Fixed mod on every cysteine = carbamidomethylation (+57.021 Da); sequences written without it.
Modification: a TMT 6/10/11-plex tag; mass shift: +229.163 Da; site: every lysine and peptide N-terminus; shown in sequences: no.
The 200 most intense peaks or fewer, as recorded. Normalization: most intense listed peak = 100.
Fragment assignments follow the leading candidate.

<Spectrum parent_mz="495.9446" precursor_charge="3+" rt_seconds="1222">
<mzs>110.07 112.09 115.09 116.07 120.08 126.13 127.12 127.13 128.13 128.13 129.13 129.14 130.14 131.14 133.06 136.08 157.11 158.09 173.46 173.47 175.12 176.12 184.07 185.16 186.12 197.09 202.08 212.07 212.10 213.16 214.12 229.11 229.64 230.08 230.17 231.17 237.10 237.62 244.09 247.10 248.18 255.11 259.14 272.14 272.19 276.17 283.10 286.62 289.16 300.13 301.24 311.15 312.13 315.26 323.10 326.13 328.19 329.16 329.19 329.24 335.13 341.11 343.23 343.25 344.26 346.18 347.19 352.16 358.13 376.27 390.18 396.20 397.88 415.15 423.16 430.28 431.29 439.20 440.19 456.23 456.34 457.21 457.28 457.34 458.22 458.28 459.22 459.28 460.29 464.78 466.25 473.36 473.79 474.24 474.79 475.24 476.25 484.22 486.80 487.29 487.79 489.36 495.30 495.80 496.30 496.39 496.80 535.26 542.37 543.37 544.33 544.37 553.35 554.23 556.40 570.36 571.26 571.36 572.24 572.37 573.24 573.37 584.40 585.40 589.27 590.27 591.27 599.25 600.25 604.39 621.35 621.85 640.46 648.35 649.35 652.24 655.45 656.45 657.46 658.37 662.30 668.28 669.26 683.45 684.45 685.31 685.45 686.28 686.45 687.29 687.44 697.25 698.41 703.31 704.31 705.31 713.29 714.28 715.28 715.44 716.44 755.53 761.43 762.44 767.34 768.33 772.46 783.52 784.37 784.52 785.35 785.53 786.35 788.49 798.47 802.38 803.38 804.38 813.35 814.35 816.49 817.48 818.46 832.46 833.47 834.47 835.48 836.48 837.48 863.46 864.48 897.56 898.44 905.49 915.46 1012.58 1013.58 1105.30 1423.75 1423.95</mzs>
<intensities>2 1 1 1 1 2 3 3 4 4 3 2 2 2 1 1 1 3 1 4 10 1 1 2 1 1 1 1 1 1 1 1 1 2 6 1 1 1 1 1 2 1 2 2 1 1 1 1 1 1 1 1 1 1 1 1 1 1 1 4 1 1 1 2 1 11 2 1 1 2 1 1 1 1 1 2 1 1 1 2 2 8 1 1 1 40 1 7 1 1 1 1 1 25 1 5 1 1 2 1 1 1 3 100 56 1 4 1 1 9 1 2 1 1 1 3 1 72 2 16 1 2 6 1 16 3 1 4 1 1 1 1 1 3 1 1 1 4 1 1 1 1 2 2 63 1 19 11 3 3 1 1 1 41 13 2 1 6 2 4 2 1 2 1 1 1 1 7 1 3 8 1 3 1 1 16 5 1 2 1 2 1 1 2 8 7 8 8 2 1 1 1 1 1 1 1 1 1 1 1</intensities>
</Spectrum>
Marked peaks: 112.09: immonium R-NH3 | 126.13: reporter ion | 127.12: reporter ion | 127.13: reporter ion | 128.13: reporter ion | 128.13: reporter ion | 129.13: reporter ion | 129.14: reporter ion | 130.14: reporter ion | 131.14: reporter ion | 157.11: y1-H2O | 158.09: y1-NH3 | 175.12: y1 | 176.12: y1 M+1 | 185.16: internal LV-CO | 186.12: internal VN-CO | 202.08: internal ND-CO | 213.16: internal LV | 214.12: internal VN | 229.11: y4-NH3++ | 230.08: internal ND | 230.17: whole tag | 231.17: whole tag M+1 | 237.62: y4++ | 244.09: internal DQ | 272.14: y2-NH3 | 286.62: y5-NH3++ | 289.16: y2 | 300.13: internal QGN | 301.24: a1 | 329.16: y3-NH3 | 329.24: b1 | 346.18: y3 | 347.19: y3 M+1 | 352.16: y6++ | 358.13: internal NDQ | 415.15: internal NDQG | 430.28: a2 | 431.29: a2 M+1 | 456.23: y4-H2O | 457.21: y4-NH3 | 458.22: y4-NH3 M+1 | 458.28: b2 | 459.22: y4-NH3 M+2 | 459.28: b2 M+1 | 460.29: b2 M+2 | 474.24: y4 | 475.24: y4 M+1 | 476.25: y4 M+2 | 543.37: a3 | 544.37: a3 M+1 | 553.35: b3-H2O | 571.26: y5-H2O | 571.36: b3 | 572.24: y5-NH3 | 572.37: b3 M+1 | 573.24: y5-NH3 M+1 | 573.37: b3 M+2 | 589.27: y5 | 590.27: y5 M+1 | 591.27: y5 M+2 | 656.45: a4 | 657.46: a4 M+1 | 684.45: b4 | 685.45: b4 M+1 | 686.28: y6-NH3 | 686.45: b4 M+2 | 687.29: y6-NH3 M+1 | 703.31: y6 | 704.31: y6 M+1 | 705.31: y6 M+2 | 755.53: a5 | 783.52: b5 | 784.37: y7-H2O | 784.52: b5 M+1 | 785.35: y7-NH3 | 785.53: b5 M+2 | 786.35: y7-NH3 M+1 | 802.38: y7 | 803.38: y7 M+1 | 804.38: y7 M+2 | 897.56: b6 | 898.44: y8-NH3 | 915.46: y8 | 1012.58: b7 | 1013.58: b7 M+1
Best candidate: VEILVNDQGNR (firm, 99%)
Elemental formula: C60[13C]4H109N18[15N]O21
Mass error: -2.0 ppm
Matched intensity: 63%
Neutral mass: 1484.812 Da
Residues the ladder does not order: none

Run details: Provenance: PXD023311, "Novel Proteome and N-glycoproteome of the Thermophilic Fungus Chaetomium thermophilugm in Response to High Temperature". The sample is from Thermochaetoides thermophila. Sample details: strain: CGMCC 3.17990; material: mycelium; medium: CCM medium; time: 3 days growth; temperature: 30, 50 and 55 °C mixed in one TMT set; fraction: 18. The digest was prepared with trypsin. Instrument: Q Exactive Plus (fragmentation by HCD).